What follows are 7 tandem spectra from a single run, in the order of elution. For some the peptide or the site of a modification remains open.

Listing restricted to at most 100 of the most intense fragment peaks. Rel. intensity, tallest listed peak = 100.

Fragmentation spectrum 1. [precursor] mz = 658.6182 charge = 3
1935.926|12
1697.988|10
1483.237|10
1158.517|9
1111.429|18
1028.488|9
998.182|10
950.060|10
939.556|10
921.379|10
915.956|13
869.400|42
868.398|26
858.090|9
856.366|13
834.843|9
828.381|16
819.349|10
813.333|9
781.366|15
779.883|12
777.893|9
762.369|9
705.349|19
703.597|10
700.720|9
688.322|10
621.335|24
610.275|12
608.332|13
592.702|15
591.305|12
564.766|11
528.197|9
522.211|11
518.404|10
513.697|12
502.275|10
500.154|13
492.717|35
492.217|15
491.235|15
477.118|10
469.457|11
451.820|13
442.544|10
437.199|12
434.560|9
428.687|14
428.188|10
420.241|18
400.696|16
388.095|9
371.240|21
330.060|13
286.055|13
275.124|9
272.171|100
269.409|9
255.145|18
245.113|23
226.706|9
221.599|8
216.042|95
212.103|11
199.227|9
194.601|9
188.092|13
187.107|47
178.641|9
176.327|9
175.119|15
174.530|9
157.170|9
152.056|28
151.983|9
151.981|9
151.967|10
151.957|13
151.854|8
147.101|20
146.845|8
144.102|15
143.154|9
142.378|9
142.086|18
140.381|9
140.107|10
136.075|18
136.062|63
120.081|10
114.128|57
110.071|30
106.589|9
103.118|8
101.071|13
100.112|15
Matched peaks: {"y1+ +R": 175.119, "y2+ +P": 272.171, "y3+ +V": 371.240, "y5+ +SY": 621.335, "y6+ +C(cam)": 781.366, "y7+ +S": 868.398, "y8+ +Y(ph)": 1111.429, "b1+ +(tmtpro)-D": 420.241, "b3+ +NG": 591.305, "b4+ +N": 705.349, "b5+ +G": 762.369, "y2-NH3+": 255.145, "b4-NH3+": 688.322, "imm. Y": 136.075, "imm. Y(ph)": 216.042}
Ranked matches:
- (tmtpro)-DNGNGTY(ph)SC(cam)SYVPR - 0.98

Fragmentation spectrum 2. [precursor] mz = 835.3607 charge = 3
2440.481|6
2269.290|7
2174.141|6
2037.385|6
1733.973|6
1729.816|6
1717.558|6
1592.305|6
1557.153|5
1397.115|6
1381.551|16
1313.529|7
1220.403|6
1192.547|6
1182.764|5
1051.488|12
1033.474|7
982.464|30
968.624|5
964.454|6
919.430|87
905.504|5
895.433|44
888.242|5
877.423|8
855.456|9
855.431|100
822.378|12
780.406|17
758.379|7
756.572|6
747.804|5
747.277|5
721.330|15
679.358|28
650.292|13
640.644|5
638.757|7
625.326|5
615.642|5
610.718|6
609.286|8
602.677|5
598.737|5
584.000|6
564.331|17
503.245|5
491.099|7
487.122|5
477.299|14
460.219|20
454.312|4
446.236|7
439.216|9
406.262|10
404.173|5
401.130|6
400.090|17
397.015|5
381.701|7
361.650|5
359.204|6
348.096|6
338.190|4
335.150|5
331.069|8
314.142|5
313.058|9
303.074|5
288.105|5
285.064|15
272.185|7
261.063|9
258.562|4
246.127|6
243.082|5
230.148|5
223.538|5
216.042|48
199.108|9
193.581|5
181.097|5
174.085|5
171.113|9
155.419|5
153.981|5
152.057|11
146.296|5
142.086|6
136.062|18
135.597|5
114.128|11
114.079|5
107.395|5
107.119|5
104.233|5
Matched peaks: {"y3+ +PSR": 359.204, "y4+ +S": 446.236, "y6+ +GM(ox)": 650.292, "y7+ +A": 721.330, "y8+ +T": 822.378, "y9+ +P": 919.430, "y9++": 460.219, "y11+ +C(cam)I": 1192.547, "b1+ +(tmtpro)-T": 406.262, "b2+ +A": 477.299, "b3+ +S": 564.331, "b4+ +D": 679.358, "b5+ +T": 780.406, "b6+ +D": 895.433, "b7+ +S": 982.464, "y8-CH4SO+": 758.379, "y9-CH4SO+": 855.431, "b6-H2O+": 877.423, "b7-H2O+": 964.454, "b8-H2O+": 1051.488, "int(SY(ph)C(cam))": 491.099, "imm. Y(ph)": 216.042}
Ranked matches:
- (tmtpro)-TASDTDSSY(ph)C(cam)IPTAGM(ox)SPSR - 0.90
- (tmtpro)-TASDTDSS(ph)YC(cam)IPTAGM(ox)SPSR - 0.05
The fragments leave the site open.

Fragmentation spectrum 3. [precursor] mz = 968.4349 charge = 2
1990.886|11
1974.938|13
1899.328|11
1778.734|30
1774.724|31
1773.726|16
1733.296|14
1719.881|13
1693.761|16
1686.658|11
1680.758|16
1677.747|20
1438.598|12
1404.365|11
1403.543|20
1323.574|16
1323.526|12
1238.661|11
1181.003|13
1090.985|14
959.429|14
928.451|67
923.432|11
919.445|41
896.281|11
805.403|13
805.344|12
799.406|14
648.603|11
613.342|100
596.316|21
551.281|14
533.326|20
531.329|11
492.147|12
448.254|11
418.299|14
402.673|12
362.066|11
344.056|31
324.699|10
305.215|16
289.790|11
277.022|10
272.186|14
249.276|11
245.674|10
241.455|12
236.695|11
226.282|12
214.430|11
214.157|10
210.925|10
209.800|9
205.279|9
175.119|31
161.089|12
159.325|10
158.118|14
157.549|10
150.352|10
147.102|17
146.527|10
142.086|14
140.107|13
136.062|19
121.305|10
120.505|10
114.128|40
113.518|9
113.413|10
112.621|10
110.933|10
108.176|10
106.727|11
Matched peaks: {"y1+ +R": 175.119, "y6+": 613.342, "y8+ +GE": 799.406, "y13+": 1403.543, "b1+ +(tmtpro)-L": 418.299, "b2+ +D": 533.326, "b9+": 1323.526, "y6-NH3+": 596.316, "prec-H3PO4++": 919.445, "prec-H2O++": 959.429, "intact tag": 305.215}
Ranked matches:
- (tmtpro)-LDY(ph)C(cam)GGSGEPGGVQR - 0.90

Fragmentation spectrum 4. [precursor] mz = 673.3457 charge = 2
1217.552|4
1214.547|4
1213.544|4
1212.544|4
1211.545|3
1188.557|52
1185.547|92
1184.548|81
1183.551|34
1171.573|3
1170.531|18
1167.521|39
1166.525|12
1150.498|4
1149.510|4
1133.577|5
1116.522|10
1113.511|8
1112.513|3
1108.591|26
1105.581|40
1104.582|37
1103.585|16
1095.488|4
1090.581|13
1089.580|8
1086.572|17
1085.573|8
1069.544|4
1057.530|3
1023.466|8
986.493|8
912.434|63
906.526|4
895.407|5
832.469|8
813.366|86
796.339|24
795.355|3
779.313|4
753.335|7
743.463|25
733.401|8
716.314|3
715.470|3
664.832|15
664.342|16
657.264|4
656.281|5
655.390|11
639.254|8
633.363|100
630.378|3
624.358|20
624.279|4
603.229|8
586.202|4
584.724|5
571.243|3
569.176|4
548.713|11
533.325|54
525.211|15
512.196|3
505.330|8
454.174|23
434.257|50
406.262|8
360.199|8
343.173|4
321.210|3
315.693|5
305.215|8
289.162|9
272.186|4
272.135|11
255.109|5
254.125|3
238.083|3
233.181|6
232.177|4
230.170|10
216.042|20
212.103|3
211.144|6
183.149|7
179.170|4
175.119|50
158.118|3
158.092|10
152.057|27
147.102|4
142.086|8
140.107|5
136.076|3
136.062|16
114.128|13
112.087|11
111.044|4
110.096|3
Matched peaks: {"y1+ +R": 175.119, "y2+ +N": 289.162, "y3+ +A": 360.199, "y4+ +Y(ph)": 603.229, "y5+ +I": 716.314, "y6+ +P": 813.366, "y7+ +V": 912.434, "b1+ +(tmtpro)-E": 434.257, "b2+ +V": 533.325, "b3+ +P": 630.378, "b4+ +I": 743.463, "b5+ +Y(ph)": 986.493, "b6+ +A": 1057.530, "b7+ +N": 1171.573, "y1-NH3+": 158.092, "y2-NH3+": 272.135, "y3-NH3+": 343.173, "y4-NH3+": 586.202, "y6-NH3+": 796.339, "y7-NH3+": 895.407, "a1+": 406.262, "a2+": 505.330, "a4+": 715.470, "prec-H3PO4++": 624.358, "prec-H2O++": 664.342, "prec-NH3++": 664.832, "int(PIY(ph))": 454.174, "int(PIY(ph)A)": 525.211, "int(PIY(ph)AN)": 639.254, "imm. R-NH3": 112.087, "imm. Y": 136.076, "imm. Y(ph)": 216.042, "intact tag": 305.215}
Ranked matches:
- (tmtpro)-EVPIY(ph)ANR - 0.99

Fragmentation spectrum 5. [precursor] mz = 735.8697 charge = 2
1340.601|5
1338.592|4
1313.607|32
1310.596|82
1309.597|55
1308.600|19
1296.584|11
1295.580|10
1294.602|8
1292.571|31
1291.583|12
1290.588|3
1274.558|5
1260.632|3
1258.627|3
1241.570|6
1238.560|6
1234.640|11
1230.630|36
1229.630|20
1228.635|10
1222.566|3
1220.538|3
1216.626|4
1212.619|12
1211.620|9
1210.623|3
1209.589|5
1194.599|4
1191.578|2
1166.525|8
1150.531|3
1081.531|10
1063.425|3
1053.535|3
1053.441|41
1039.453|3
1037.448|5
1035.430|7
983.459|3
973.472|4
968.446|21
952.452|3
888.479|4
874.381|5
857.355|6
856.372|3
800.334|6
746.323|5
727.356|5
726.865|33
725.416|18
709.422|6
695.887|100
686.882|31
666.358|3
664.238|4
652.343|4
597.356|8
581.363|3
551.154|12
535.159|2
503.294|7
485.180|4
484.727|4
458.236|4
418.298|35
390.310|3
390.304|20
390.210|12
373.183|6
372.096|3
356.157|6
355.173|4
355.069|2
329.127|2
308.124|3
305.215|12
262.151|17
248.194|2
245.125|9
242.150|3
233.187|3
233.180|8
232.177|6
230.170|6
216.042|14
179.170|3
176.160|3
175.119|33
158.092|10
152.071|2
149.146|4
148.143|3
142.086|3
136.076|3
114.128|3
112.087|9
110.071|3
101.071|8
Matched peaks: {"y1+ +R": 175.119, "y2+ +S": 262.151, "y9+": 1053.441, "b1+ +(tmtpro)-L": 418.298, "b8+": 1209.589, "y1-NH3+": 158.092, "y2-NH3+": 245.125, "y9-H2O+": 1035.430, "b8-H2O+": 1191.578, "a1+": 390.304, "prec-H3PO4++": 686.882, "prec-H2O++": 726.865, "prec-NH3++": 727.356, "imm. H": 110.071, "imm. R-NH3": 112.087, "intact tag": 305.215}
Ranked matches:
- (tmtpro)-LLST(ph)DASHSR - 0.35

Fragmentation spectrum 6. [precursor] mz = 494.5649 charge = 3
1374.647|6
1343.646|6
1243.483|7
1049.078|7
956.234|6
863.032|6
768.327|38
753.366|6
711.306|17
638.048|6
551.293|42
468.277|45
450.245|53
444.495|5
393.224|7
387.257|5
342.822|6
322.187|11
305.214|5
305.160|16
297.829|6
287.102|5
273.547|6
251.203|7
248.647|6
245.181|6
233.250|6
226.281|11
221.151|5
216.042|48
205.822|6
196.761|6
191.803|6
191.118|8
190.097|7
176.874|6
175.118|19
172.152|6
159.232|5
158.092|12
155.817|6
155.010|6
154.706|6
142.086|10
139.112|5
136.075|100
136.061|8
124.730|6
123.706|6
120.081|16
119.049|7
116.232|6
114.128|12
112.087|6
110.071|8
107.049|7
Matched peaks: {"y1+ +R": 175.118, "y2+ +F": 322.187, "y3+ +A": 393.224, "y4+ +G": 450.245, "y5+ +T": 551.293, "b1+ +(tmtpro)-Y": 468.277, "b2+ +Y(ph)": 711.306, "b3+ +G": 768.327, "y1-NH3+": 158.092, "y2-NH3+": 305.160, "y7-H2O+": 753.366, "imm. R-NH3": 112.087, "imm. F": 120.081, "imm. Y": 136.075, "imm. Y(ph)": 216.042, "intact tag": 305.214}
Ranked matches:
- (tmtpro)-YY(ph)GYTGAFR - 0.95

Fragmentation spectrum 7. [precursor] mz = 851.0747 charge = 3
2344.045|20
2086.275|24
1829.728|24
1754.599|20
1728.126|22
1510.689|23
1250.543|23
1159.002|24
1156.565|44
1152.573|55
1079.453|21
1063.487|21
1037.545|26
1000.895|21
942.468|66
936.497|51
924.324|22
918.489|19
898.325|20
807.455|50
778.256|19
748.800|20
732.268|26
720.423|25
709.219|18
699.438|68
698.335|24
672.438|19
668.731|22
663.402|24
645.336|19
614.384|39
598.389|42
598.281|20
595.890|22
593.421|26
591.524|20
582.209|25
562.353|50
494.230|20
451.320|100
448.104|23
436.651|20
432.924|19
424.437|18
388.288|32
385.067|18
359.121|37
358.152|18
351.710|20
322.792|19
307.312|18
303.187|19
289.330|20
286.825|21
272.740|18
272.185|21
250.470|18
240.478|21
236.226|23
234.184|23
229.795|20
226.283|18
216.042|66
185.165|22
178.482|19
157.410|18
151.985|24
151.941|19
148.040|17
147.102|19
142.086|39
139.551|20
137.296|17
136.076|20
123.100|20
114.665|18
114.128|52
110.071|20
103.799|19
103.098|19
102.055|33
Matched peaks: {"y1+ +K(tmtpro)": 451.320, "y2+ +F": 598.389, "y3+ +T": 699.438, "y4+ +Y(ph)": 942.468, "y6+ +DV": 1156.565, "b3+ +(tmtpro)-GSL": 562.353, "b4+ +T": 663.402, "b5+ +G": 720.423, "b6+ +S": 807.455, "b7+ +E": 936.497, "b8+ +T": 1037.545, "b9+ +D": 1152.573, "b12+ +NED": 1510.689, "b7-H2O+": 918.489, "int(DNE)": 359.121, "imm. E": 102.055, "imm. Y": 136.076, "imm. Y(ph)": 216.042}
Ranked matches:
- (tmtpro)-GSLTGSETDNEDVY(ph)TFK(tmtpro) - 0.99

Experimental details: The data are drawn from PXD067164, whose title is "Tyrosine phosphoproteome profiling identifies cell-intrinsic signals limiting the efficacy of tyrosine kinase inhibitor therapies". Sample source (organism): Homo sapiens. Conditions of this sample: material: cultured cancer cells; medium: RPMI-1640 with 10% FBS; extract: phosphotyrosine peptide immunoprecipitation then Fe-NTA enrichment. The protease used was trypsin. Acquisition details: instrument Orbitrap Exploris 480, fragmentation HCD.